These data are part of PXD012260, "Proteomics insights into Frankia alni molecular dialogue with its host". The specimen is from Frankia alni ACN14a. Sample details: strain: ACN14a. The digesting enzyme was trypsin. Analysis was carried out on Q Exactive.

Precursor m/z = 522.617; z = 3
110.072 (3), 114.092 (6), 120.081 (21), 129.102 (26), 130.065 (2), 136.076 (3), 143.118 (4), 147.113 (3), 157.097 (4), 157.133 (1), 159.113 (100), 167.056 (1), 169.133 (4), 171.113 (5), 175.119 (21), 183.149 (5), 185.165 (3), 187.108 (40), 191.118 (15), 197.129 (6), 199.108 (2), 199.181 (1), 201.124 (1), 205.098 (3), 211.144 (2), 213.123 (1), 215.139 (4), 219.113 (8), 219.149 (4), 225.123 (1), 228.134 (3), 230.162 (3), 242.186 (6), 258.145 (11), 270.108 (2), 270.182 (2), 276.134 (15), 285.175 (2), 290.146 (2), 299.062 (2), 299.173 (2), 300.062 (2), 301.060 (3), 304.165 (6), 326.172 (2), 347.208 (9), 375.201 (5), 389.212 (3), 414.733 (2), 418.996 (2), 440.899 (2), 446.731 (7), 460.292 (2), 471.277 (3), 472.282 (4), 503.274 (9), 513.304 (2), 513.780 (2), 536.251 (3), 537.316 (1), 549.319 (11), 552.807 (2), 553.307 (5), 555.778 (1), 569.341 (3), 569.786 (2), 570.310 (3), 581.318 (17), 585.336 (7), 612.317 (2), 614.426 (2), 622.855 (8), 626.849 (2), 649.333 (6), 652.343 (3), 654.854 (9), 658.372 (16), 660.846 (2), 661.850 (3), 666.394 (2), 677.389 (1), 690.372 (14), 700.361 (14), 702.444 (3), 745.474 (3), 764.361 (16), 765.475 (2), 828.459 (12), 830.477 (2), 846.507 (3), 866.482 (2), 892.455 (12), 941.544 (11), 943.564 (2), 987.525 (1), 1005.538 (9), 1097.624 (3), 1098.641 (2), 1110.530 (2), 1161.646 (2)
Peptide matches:
1. SVAFGVLKDLM[Oxidation]VDR, 0.99
Modified residues: oxidation on M11 | Elemental formula: C69H116N18O21S | Cleavages seen: 12 of 13 | Observed mass: 1564.829 Da
Peak labels: 120.081 imm(F) | 129.102 internal GV-CO | 143.118 internal VA-CO | 157.097 internal GV | 159.113 a2+ | 171.113 internal VA | 175.119 y1+ | 187.108 b2+ | 191.118 internal AF-CO | 205.098 internal FG | 219.113 internal AF | 242.186 internal LK | 258.145 b3+ | 270.182 internal GVL | 276.134 internal AFG | 290.146 y2+ | 304.165 internal FGV | 375.201 internal VAFG | 389.212 y3+ | 414.733 y7-CH4SO++ | 446.731 y7++ | 471.277 y8-CH4SO++ | 503.274 y8++ | 536.251 y4+ | 549.319 y10-CH4SO++ | 552.807 y9++ | 581.318 y10++ | 585.336 y5-CH4SO+ | 622.855 y11-CH4SO++ | 649.333 y5+ | 654.854 y11++ | 658.372 y12-CH4SO++ | 690.372 y12++ | 700.361 y6-CH4SO+ | 764.361 y6+ | 828.459 y7-CH4SO+ | 892.455 y7+ | 941.544 y8-CH4SO+ | 987.525 y8-H2O+ | 1005.538 y8+